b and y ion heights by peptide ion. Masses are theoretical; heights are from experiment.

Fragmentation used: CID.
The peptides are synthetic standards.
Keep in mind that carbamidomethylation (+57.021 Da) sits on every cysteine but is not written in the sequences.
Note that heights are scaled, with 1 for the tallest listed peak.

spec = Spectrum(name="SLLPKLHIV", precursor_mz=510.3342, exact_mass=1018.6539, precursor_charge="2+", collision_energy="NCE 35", ms2=[(201.123, 0.32, "b2"), (231.170, 0.06, "y2"), (241.160, 0.02, "y4^2"), (270.181, 0.01, "b5^2"), (314.207, 0.19, "b3"), (353.734, 0.16, "y6^2"), (368.229, 0.03, "y3"), (395.253, 0.29, "b7^2"), (410.276, 0.52, "y7^2"), (451.795, 0.46, "b8^2"), (466.818, 0.01, "y8^2"), (481.313, 0.02, "y4"), (609.408, 0.03, "y5"), (652.439, 0.02, "b6"), (706.461, 1.00, "y6"), (789.498, 0.28, "b7"), (819.545, 0.14, "y7")])

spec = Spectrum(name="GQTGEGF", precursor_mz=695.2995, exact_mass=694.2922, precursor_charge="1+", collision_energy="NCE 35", ms2=[(223.108, 0.02, "y2"), (287.135, 0.04, "b3"), (344.156, 0.03, "b4"), (352.150, 0.03, "y3"), (409.172, 0.10, "y4"), (473.199, 0.46, "b5"), (510.219, 1.00, "y5"), (530.221, 0.16, "b6")])

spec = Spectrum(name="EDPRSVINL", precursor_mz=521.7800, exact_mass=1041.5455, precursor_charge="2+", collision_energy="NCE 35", ms2=[(245.077, 0.15, "b2"), (246.145, 0.61, "y2"), (293.135, 0.06, "b5^2"), (342.130, 0.08, "b3"), (342.669, 0.02, "b6^2"), (359.229, 0.22, "y3"), (399.745, 0.48, "y7^2"), (456.233, 1.00, "b8^2"), (457.259, 0.47, "y8^2"), (458.297, 0.07, "y4"), (498.231, 0.15, "b4"), (545.329, 0.03, "y5"), (585.263, 0.02, "b5"), (684.331, 0.15, "b6"), (701.430, 0.01, "y6"), (797.415, 0.61, "b7"), (798.483, 0.59, "y7"), (911.458, 0.14, "b8"), (913.510, 0.02, "y8")])

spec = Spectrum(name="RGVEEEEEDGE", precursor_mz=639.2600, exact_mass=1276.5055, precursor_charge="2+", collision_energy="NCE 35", ms2=[(205.082, 0.18, "y2"), (313.198, 0.08, "b3"), (320.109, 0.23, "y3"), (415.188, 0.04, "b7^2"), (442.241, 0.28, "b4"), (449.151, 0.24, "y4"), (479.709, 0.12, "b8^2"), (537.223, 0.21, "b9^2"), (565.733, 0.86, "b10^2"), (571.283, 0.35, "b5"), (578.194, 0.21, "y5"), (700.326, 0.62, "b6"), (707.237, 0.16, "y6"), (829.369, 0.94, "b7"), (836.279, 0.15, "y7"), (958.411, 1.00, "b8"), (965.322, 0.06, "y8"), (1073.438, 0.93, "b9"), (1130.460, 0.52, "b10")])